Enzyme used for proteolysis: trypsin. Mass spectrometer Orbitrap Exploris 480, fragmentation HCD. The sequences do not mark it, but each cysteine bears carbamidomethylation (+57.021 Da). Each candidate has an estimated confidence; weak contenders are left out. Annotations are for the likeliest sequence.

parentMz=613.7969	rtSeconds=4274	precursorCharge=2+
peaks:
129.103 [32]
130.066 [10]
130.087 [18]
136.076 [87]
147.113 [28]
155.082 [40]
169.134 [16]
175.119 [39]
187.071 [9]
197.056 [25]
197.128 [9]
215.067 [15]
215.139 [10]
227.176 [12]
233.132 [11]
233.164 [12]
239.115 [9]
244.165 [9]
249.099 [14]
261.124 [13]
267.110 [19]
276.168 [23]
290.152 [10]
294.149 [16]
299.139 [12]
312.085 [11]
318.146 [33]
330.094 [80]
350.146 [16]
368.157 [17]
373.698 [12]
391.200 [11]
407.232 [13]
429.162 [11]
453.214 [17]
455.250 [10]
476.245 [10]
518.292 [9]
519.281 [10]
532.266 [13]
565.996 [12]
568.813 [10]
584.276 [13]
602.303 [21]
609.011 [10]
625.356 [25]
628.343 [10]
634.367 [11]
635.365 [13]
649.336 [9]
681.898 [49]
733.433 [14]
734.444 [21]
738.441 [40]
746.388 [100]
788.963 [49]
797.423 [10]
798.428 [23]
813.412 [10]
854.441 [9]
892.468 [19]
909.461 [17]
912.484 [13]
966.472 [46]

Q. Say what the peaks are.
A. y1 175.119, y2 276.168, y4 518.292, y5 649.336, y6 746.388, y6++ 373.698, y8 966.472, y9++ 532.266, b2 261.124, b3 318.146, a2 233.132, a3 290.152, Imm-Y 136.076

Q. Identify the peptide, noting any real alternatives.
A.
* YPGYPMEITR	99%

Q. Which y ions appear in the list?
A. y1, y2, y4, y5, y6, y8 and y9.

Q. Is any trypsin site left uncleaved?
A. Zero missed sites.

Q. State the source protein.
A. Peptidase metallopeptidase domain-containing protein (A0A8R2AR74), residues 645 to 654.